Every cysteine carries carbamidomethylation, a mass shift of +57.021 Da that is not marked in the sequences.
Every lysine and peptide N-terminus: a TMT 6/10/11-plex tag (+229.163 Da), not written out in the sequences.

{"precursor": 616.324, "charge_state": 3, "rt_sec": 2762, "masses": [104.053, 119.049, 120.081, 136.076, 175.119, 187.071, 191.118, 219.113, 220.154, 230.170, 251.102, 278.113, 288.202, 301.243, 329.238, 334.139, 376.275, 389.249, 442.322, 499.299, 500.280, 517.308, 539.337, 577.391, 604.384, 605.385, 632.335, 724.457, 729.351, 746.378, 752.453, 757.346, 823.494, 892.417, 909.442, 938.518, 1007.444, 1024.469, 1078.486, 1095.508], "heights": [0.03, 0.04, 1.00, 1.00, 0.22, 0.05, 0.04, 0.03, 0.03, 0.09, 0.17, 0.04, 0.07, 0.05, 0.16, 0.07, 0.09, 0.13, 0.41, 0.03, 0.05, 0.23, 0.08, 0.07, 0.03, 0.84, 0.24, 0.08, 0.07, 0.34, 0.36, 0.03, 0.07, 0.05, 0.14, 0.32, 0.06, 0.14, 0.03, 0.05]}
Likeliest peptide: VLYFADYNDQTLR
Confidence: 0.99
Chemical formula: C82[13C]4H128N19[15N]O25 | Intensity explained: 93% | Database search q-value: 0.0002 | Observed mass: 1845.950 Da | Stretches of unproven order: none
Matched peaks:
imm. F	120.081
imm. Y	136.076
y1	175.119
int. AD	187.071
int. FA-CO	191.118
int. FA	219.113
tag ion	230.170
int. YN	278.113
y2	288.202
a1	301.243
b1	329.238
int. FAD	334.139
y3	389.249
b2	442.322
y4-H2O	499.299
y4-NH3	500.280
y4	517.308
a3	577.391
b3	605.385
y5	632.335
a4	724.457
y6-NH3	729.351
y6	746.378
b4	752.453
b5	823.494
y7-NH3	892.417
y7	909.442
b6	938.518
y8-NH3	1007.444
y8	1024.469
y9-NH3	1078.486
y9	1095.508

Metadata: The origin of the sample is Oceanidesulfovibrio marinus. Sample conditions: run type: fraction series; strain: CS1; material: cells. Proteolysis was carried out with trypsin. The instrument was Q Exactive Plus, and the fragmentation method was HCD.